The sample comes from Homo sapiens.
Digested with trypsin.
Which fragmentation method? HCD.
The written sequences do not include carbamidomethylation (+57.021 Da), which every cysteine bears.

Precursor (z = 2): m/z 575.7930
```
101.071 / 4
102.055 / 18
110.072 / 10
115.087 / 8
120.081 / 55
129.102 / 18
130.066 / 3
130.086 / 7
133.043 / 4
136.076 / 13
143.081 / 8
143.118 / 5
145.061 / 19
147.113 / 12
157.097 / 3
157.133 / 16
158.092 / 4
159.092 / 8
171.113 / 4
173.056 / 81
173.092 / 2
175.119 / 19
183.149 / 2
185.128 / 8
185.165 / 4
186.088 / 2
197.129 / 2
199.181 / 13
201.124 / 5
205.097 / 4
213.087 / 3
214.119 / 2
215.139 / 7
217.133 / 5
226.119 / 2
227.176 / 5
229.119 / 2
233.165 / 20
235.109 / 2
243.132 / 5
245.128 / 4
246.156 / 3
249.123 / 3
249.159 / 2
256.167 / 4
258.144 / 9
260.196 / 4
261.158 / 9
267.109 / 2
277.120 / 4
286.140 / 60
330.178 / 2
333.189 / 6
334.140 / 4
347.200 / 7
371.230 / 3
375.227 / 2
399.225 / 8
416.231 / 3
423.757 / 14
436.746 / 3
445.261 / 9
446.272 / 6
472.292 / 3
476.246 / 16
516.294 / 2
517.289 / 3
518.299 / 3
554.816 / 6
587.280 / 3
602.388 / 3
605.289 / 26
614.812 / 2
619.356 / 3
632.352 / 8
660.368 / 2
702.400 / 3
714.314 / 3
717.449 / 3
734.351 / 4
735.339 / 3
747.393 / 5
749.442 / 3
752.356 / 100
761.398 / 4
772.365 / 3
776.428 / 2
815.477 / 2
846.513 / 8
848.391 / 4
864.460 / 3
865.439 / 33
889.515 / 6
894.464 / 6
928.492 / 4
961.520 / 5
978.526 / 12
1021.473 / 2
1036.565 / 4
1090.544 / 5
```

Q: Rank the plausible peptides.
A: (carb)-ELIFEETAR, probability 0.99

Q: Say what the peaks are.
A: y1 +R at 175.12, y2 +A at 246.16, y3 +T at 347.20, y4 +E at 476.25, y5 +E at 605.29, y6 +F at 752.36, y7 +I at 865.44, y8 +L at 978.53, b1 +(carb)-E at 173.06, b2 +L at 286.14, b3 +I at 399.23, y1-NH3 at 158.09, y3-NH3 at 330.18, y5-H2O at 587.28, y6-H2O at 734.35, a1 at 145.06, a2 at 258.14, a3 at 371.23, int. TA at 173.09, int. LI-CO at 199.18, int. LI at 227.18, int. IF-CO at 233.17, int. FE-CO at 249.12, int. IF at 261.16, int. FE at 277.12, imm(E) at 102.06, imm(F) at 120.08